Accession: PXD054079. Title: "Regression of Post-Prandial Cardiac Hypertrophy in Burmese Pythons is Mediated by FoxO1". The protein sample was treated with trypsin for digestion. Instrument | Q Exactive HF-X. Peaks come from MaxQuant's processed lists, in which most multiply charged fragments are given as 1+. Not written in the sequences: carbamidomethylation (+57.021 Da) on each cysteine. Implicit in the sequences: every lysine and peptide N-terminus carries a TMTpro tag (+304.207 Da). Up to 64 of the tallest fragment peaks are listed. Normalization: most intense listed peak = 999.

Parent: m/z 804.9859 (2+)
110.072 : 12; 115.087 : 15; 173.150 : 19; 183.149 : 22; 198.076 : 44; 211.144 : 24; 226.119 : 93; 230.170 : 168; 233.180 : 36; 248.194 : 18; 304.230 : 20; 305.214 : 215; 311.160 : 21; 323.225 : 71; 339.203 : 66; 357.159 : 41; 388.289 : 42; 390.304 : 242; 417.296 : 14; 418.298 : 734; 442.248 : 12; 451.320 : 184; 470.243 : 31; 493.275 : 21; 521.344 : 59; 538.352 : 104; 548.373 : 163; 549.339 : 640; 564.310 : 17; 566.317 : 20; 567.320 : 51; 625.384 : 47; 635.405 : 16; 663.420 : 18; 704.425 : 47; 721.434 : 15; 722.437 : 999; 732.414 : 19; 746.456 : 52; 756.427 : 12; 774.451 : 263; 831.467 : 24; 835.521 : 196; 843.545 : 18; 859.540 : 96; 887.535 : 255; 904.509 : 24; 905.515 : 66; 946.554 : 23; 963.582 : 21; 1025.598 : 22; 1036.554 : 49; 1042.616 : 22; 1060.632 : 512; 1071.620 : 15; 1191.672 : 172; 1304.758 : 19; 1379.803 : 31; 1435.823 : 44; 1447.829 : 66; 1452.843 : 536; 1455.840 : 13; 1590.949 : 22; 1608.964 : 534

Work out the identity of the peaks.
183.149  LP-CO internal
211.144  LP internal
226.119  PQ internal
305.214  tag ion
339.203  PQL internal
357.159  MPQ internal
390.304  a1
418.298  b1
451.320  y1
470.243  MPQL internal
521.344  a2
538.352  y2
549.339  b2
625.384  y3
704.425  y4-H2O
722.437  y4
746.456  a4
774.451  b4
835.521  y5
859.540  a5
887.535  b5
946.554  y6-NH3
963.582  y6
1042.616  y7-H2O
1060.632  y7
1071.620  b7
1191.672  y8
1608.964  precursor

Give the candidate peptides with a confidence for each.
IMPQLPSSK
Match confidence: very strong

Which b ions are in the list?
b1, b2, b4, b5 and b7.